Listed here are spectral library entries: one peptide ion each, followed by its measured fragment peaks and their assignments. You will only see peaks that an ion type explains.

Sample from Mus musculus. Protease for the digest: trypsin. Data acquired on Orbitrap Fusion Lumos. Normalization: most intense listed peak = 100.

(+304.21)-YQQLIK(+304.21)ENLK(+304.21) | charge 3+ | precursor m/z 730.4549
305.214 76 whole tag
451.321 100 y1
468.278 47 b1
564.402 24 y2
596.334 27 b2
676.940 24 y6++
678.445 42 y3
724.396 33 b3
724.783 24 prec-NH3+++
807.484 32 y4
837.477 56 b4
950.562 52 b5
Confidence: 99%

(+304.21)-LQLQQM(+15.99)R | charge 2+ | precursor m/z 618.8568
158.092 23 y1-NH3
175.118 69 y1
305.214 39 whole tag
386.214 10 y3-CH4SO
390.303 29 a1
418.298 74 b1
514.273 16 y4-CH4SO
546.357 100 b2
627.357 22 y5-CH4SO
631.444 15 a3
659.440 72 b3
755.414 43 y6-CH4SO
759.507 15 a4
787.498 82 b4
887.561 17 a5
915.557 38 b5
Confidence: 99%

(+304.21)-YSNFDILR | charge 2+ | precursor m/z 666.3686
112.087 3 Imm-R-NH3
120.081 14 Imm-F
136.076 3 Imm-Y
158.092 8 y1-NH3
175.119 65 y1
199.181 3 internal-IL-CO
202.082 3 internal-SN
227.175 3 internal-IL
262.119 2 internal-NF
271.177 15 y2-NH3
288.203 9 y2
305.215 12 whole tag
376.188 2 internal-FDI
377.146 3 internal-NFD
384.260 3 y3-NH3
401.288 100 y3
440.283 8 a1
464.178 10 internal-SNFD
468.278 18 b1
498.305 2 y4-H2O
516.315 6 y4
555.310 6 b2
641.357 2 a3
651.342 2 b3-H2O
663.383 5 y5
669.352 24 b3
760.399 4 y6-NH3
777.425 4 y6
788.425 4 a4
816.420 7 b4
847.434 2 y7-NH3
864.456 12 y7
913.435 1 b5-H2O
931.447 74 b5
1016.531 3 a6
1044.531 14 b6
Confidence: 99%